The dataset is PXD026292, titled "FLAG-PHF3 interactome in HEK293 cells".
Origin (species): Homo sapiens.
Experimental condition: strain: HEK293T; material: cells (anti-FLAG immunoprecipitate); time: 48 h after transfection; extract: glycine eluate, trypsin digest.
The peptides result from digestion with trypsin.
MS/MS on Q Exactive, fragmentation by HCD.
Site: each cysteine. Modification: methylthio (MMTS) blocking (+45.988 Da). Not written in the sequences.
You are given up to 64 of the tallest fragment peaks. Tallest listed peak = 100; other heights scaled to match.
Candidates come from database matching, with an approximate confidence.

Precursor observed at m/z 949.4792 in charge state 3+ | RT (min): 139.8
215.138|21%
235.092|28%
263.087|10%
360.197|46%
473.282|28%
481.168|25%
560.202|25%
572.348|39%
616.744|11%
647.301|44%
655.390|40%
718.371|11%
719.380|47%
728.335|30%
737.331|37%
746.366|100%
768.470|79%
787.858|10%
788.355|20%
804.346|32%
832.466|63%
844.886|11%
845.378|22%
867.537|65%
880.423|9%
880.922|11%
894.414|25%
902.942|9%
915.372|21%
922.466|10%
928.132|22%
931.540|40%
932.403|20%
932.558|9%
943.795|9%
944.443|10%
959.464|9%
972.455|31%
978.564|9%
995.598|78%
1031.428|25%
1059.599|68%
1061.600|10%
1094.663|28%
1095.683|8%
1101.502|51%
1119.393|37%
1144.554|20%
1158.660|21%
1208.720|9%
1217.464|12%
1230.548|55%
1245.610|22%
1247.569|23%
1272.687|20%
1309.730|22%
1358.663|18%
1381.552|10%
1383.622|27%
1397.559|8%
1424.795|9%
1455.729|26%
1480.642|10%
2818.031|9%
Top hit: CLLDRVPEEEKDTNVQVLM(+15.99)VLGAGR (firm, 99%)
Mods: oxidation on M19
Precursor error: +0.8 ppm
Share of listed intensity explained: 66%
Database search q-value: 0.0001
Protein: Protein arginine N-methyltransferase 5 (PRMT5, O14744)
Protein positions: 344-368
Observed mass: 2845.416 Da
Order not fixed by the main ion series: C1-L2, L3-R5, P7-E8, G22-R25
Peaks accounted for: 235.092 (a2+), 263.087 (b2+), 360.197 (y4+), 473.282 (y5+), 572.348 (y6+), 647.301 (b5+), 655.390 (y7-CH4SO+), 718.371 (a6+), 719.380 (y7+), 728.335 (b12-H2O++), 737.331 (b12++), 746.366 (b6+), 768.470 (y8-CH4SO+), 787.858 (b13++), 832.466 (y8+), 844.886 (b14++), 867.537 (y9-CH4SO+), 894.414 (b15++), 931.540 (y9+), 943.795 (parent-NH3+++), 972.455 (b8+), 995.598 (y10-CH4SO+), 1059.599 (y10+), 1094.663 (y11-CH4SO+), 1101.502 (b9+), 1158.660 (y11+), 1230.548 (b10+), 1272.687 (y12+), 1358.663 (b11+)